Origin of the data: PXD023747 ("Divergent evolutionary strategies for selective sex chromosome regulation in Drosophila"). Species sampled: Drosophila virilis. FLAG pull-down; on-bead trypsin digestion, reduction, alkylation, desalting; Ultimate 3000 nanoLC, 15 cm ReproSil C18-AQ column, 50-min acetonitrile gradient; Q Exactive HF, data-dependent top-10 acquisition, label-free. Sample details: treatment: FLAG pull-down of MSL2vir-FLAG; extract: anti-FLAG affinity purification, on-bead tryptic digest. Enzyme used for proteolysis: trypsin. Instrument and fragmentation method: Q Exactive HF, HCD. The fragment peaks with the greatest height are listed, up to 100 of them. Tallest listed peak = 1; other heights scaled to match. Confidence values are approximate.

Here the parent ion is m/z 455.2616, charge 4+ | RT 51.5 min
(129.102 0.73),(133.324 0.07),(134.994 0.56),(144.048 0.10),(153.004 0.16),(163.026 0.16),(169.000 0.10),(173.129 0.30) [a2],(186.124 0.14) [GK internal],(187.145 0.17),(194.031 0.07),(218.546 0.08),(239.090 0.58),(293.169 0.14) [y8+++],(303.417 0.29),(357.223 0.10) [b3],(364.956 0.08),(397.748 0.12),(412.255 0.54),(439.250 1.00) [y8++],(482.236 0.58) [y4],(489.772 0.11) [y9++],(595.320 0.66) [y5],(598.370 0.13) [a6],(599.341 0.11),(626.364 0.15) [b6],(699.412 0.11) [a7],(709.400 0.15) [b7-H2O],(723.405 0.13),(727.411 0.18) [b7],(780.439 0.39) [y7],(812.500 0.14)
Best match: SIRPTATLTPGKLGSYR (very high, 99%)
Precursor mass error: +0.7 ppm
Backbone bonds with an ion: 8 of 16
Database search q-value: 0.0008
Protein match: Uncharacterized protein, isoform A (Dvir\GJ14541, B4MC03)
Species: Drosophila virilis